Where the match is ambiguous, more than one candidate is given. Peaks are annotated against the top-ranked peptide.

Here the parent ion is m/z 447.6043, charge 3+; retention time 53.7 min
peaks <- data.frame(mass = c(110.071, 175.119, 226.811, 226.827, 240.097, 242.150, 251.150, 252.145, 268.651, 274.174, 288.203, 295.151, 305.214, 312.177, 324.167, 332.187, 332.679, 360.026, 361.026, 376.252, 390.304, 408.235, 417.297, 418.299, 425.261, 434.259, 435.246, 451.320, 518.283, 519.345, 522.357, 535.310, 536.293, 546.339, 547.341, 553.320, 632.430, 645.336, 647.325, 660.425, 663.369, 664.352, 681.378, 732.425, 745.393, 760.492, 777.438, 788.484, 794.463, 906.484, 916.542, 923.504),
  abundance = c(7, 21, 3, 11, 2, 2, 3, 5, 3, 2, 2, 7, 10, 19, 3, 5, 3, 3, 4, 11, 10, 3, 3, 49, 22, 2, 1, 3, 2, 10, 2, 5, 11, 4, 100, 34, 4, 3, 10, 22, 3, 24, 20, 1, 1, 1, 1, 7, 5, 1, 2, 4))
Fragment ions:
175.119  y1
312.177  y2
425.261  y3
553.320  y4
681.378  y5
794.463  y6
923.504  y7
418.299  b1
547.341  b2
660.425  b3
788.484  b4
916.542  b5
295.151  y2-NH3
408.235  y3-NH3
535.310  y4-H2O
536.293  y4-NH3
268.651  y4-NH3++
664.352  y5-NH3
332.679  y5-NH3++
777.438  y6-NH3
906.484  y7-NH3
390.304  a1
519.345  a2
632.430  a3
760.492  a4
242.150  LQ internal
251.150  LH internal
110.071  imm(H)
305.214  whole tag
What it could be:
* (tmtpro)-LELQQLHR, probability 0.99
Modified residues: a TMTpro tag on the N-terminus | Formula: C53[13C]7H102N16[15N]2O16 | Monoisotopic mass: 1339.7897 Da | Precursor error: +1.0 ppm | Share of listed intensity explained: 83% | Cleavages seen: 7 of 7 | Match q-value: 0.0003 | Order taken from the database: none

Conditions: Peptides were produced with trypsin as the protease. These spectra were measured on Orbitrap Fusion Lumos.